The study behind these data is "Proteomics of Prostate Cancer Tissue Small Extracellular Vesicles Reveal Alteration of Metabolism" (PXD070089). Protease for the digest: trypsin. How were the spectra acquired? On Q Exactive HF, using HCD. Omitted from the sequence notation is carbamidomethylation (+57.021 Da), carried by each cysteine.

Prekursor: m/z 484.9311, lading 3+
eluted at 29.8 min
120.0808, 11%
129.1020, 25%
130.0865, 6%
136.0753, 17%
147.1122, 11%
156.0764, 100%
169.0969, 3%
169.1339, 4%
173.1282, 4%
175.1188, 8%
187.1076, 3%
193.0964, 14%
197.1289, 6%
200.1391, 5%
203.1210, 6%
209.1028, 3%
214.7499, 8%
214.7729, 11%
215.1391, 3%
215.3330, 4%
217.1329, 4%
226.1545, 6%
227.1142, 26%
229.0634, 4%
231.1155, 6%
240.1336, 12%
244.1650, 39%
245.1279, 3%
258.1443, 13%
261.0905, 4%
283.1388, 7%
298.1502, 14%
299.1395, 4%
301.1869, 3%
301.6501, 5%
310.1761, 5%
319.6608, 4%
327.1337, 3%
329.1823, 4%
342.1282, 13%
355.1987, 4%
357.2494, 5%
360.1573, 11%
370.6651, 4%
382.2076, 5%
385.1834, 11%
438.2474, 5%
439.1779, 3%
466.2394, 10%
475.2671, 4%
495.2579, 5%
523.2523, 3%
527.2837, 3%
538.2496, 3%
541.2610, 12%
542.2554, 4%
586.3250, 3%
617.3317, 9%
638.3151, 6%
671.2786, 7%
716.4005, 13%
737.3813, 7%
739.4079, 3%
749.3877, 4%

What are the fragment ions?
147.11: y1 +K
244.17: y2 +P
357.25: y3 +I
617.33: y5 +ME
716.40: y6 +V
200.14: b2 +AK
541.26: b5 +PED
638.32: b6 +P
319.66: b6^2+
737.38: b7 +V
129.10: y1-18
130.09: y1-17
226.15: y2-18
523.25: b5-18
342.13: internal-PED
355.20: internal-KPE
360.16: internal-VME
538.25: internal-PEDPV

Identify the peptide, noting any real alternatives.
AKPEDPVVMEIPK
Chance of being right: 99%